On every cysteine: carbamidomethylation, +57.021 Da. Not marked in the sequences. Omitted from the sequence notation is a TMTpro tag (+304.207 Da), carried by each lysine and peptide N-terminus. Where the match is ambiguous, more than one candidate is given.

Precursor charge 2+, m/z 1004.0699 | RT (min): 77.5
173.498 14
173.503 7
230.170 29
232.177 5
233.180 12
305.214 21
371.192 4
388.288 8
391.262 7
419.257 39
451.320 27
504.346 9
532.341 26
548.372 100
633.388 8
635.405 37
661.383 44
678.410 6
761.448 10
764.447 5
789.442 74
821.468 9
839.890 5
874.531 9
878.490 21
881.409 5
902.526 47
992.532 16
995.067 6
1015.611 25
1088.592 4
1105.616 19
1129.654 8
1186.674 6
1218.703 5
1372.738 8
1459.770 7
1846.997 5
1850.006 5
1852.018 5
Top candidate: NLEQILNGGESPK 99%
Mods: only the fixed ones | Chemical formula: C75[13C]14H149N19[15N]4O28 | Calculated mass: 2006.1293 Da | Share of listed intensity explained: 85% | Bonds covered: 12 of 12 | Protein match: Striatin-3 (Strn3, P58405) | Taxon: Rattus norvegicus | Residues whose order the peaks leave open: none
Peak annotations: 548.372 -> y2+, 789.442 -> b4+, 902.526 -> b5+, 661.383 -> b3+, 419.257 -> b1+, 635.405 -> y3+, 451.320 -> y1+, 532.341 -> b2+, 1015.611 -> b6+, 878.490 -> y6+, 305.214 -> cleaved tag, 1105.616 -> y8+, 992.532 -> y7+, 761.448 -> a4+, 874.531 -> a5+, 821.468 -> y5+, 504.346 -> a2+, 1372.738 -> b10+, 1129.654 -> b7+, 633.388 -> a3+, 1459.770 -> b11+, 391.262 -> a1+, 995.067 -> p-H2O++, 1186.674 -> b8+, 1218.703 -> y9+, 764.447 -> y4+, 1088.592 -> y8-NH3+, 371.192 -> LEQ internal

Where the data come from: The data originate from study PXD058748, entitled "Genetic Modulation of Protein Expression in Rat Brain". Sample organism: Rattus norvegicus. Sample conditions: material: whole brain. Protein cleavage by trypsin. Acquired on Orbitrap Fusion with HCD.